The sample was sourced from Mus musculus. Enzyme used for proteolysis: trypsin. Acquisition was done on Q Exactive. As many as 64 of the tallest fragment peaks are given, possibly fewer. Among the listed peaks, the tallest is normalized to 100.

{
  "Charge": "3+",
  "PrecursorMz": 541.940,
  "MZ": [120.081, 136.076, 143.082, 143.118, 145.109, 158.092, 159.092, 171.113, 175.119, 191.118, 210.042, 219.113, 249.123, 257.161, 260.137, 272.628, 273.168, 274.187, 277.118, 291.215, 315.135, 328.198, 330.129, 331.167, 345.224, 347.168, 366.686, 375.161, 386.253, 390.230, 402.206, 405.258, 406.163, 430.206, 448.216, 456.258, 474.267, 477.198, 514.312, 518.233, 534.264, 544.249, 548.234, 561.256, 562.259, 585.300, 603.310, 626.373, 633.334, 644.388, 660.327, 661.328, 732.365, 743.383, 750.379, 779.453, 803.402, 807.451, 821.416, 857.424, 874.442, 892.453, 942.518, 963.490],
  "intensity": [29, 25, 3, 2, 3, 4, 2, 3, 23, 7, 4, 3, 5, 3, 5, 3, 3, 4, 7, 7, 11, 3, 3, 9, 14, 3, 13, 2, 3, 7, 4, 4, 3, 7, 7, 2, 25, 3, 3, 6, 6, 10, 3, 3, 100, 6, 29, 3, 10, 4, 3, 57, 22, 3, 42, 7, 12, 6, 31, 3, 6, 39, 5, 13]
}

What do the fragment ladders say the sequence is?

Precursor at m/z 541.940 and 3+, hence neutral mass 1622.798 Da.

In the y series, reading runs from the C-terminus and begins at water plus a proton (19.018):
y1 175.119: +156.101 = R
y2 274.187: +99.068 = V
y3 345.224: +71.037 = A
y4 474.267: +129.043 = E
y5 603.310: +129.043 = E
y6 750.379: +147.069 = F
y7 821.416: +71.037 = A
y8 892.453: +71.037 = A
y9 963.490: +71.037 = A
End of the y ladder to MH+: 660.32 = a gap, not read here

b ladder, starting at 1.007 for a proton, read from the N-terminus:
b1 260.137: +259.130 = D with the terminal +144.10
b2 347.168: +87.031 = S
b3 448.216: +101.048 = T
b4 562.259: +114.043 = N
b5 661.328: +99.069 = V
b6 732.365: +71.037 = A
b7 803.402: +71.037 = A
b8 874.442: +71.040 = A

The peptide in the match is (+144.10)-DSTNVAAAFEEAVR, at 1622.802 Da by calculation.

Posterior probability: 0.99
Labelled peaks:
| m/z | ion |
|---|---|
| 120.081 | immonium F |
| 143.082 | int AA |
| 143.118 | int VA-CO |
| 145.109 | intact tag |
| 158.092 | y(1)-NH3 |
| 171.113 | int VA |
| 175.119 | y(1) |
| 191.118 | int AF-CO |
| 219.113 | int AF |
| 249.123 | int FE-CO |
| 257.161 | y(2)-NH3 |
| 260.137 | b(1) |
| 274.187 | y(2) |
| 277.118 | int FE |
| 328.198 | y(3)-NH3 |
| 330.129 | int EEA |
| 345.224 | y(3) |
| 347.168 | b(2) |
| 366.686 | y(6)-H2O++ |
| 402.206 | y(7)-H2O++ |
| 406.163 | int FEE |
| 430.206 | b(3)-H2O |
| 448.216 | b(3) |
| 456.258 | y(4)-H2O |
| 474.267 | y(4) |
| 477.198 | int AFEE |
| 534.264 | a(4) |
| 544.249 | b(4)-H2O |
| 562.259 | b(4) |
| 585.300 | y(5)-H2O |
| 603.310 | y(5) |
| 633.334 | a(5) |
| 661.328 | b(5) |
| 732.365 | b(6) |
| 750.379 | y(6) |
| 803.402 | b(7) |
| 821.416 | y(7) |
| 874.442 | b(8) |
| 892.453 | y(8) |
| 963.490 | y(9) |